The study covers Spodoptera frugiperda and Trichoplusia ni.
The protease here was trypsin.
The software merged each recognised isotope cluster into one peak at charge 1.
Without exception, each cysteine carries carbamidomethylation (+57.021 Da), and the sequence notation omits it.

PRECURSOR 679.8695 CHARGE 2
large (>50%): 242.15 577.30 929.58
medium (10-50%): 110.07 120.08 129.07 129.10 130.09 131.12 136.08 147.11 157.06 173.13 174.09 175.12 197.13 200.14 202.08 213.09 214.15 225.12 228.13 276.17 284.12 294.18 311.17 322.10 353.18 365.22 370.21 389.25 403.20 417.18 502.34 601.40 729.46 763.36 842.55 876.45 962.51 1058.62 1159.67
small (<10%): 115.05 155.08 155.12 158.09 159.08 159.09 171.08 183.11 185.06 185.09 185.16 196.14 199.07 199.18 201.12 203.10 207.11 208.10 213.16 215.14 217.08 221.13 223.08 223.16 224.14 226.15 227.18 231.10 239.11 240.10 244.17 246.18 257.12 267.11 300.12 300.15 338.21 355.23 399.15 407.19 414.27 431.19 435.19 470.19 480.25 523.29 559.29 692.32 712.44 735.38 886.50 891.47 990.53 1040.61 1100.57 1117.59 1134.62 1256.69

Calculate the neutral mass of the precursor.
Result 1357.724 Da; calc: (m/z − 1.00728) × 2.

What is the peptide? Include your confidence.
LQQLLADPDAFK [0.99]

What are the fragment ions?
120.08 Imm-F, 129.10 y1-18, 130.09 y1-17, 147.11 y1, 214.15 a2, 224.14 b2-18, 225.12 b2-17, 242.15 b2, 294.18 y2, 300.15 int. LAD, 353.18 b3-17, 355.23 int. QLL, 365.22 y3, 370.21 b3, 399.15 int. ADPD, 431.19 int. PDAF, 480.25 y4, 577.30 y5, 692.32 y6, 763.36 y7, 876.45 y8, 1100.57 y10-17, 1117.59 y10

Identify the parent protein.
Phosphatidylinositol 3-kinase catalytic subunit type 3 (LOC118273803, A0A9R0DB57, Spodoptera frugiperda), residues 604 to 615 (shared; other genes: 2).

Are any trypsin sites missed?
None.

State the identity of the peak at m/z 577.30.
The signal at m/z 577.30 is annotated y5: the last 5 residues (PDAFK), charge 1+.

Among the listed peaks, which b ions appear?
b2 and b3.